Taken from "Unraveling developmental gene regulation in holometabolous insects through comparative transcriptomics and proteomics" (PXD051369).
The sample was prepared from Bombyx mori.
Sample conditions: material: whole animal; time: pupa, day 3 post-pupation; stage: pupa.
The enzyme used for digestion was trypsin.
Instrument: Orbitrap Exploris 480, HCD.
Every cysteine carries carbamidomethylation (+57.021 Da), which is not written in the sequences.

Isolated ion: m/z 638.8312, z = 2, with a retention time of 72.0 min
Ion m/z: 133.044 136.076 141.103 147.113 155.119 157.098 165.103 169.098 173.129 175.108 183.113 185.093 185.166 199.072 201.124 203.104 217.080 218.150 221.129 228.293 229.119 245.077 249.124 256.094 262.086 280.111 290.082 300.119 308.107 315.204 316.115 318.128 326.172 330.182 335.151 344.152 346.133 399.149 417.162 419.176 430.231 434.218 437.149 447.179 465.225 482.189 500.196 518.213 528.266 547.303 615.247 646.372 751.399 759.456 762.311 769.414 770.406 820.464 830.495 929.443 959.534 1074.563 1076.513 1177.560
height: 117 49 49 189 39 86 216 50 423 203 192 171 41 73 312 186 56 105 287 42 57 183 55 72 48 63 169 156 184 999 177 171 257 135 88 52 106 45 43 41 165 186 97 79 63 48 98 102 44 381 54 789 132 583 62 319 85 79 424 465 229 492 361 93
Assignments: 335.151 = y2, 434.218 = y3, 547.303 = y4, 646.372 = y5, 759.456 = y6, 830.495 = y7, 959.534 = y8, 1074.563 = y9, 203.104 = b2, 318.128 = b3, 447.179 = b4, 518.213 = b5, 185.093 = b2-H2O, 300.119 = b3-H2O, 500.196 = b5-H2O, 175.108 = a2, 419.176 = a4, 316.115 = internal DEA, 417.162 = internal TDEA, 133.044 = Imm-C(cam)
First choice: TTDEAIVLVCR (very high)
Cleavages seen: 8 of 10
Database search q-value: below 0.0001
Another precursor seems to contribute: VTFCEPLDPAK, charge 2, m/z 638.81; its peaks: 147.113 = y1, 201.124 = b2, 218.150 = y2, 315.204 = y3, 430.231 = y4, 769.414 = y7, 929.443 = y8, 1076.513 = y9, 1177.560 = y10